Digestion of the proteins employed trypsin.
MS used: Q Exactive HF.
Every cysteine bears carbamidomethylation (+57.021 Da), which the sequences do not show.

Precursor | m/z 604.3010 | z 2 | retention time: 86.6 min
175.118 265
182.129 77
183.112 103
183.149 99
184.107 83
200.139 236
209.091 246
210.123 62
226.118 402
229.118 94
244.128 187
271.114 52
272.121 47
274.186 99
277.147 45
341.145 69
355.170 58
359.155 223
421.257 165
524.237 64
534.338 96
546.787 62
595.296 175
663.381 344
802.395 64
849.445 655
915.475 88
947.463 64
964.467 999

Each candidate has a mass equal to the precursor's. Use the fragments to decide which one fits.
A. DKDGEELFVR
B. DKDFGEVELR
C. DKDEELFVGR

Candidate A. b and y ions matched: 10 for A, 6 for B and 6 for C.

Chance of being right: 99%
Assignments: 175.118: y1 +R, 274.186: y2 +V, 421.257: y3 +F, 534.338: y4 +L, 663.381: y5 +E, 849.445: y7 +GE, 964.467: y8 +D, 546.787: y9^2+ +K, 244.128: b2 +DK, 359.155: b3 +D, 226.118: b2-18, 341.145: b3-18, 595.296: prec-18^2+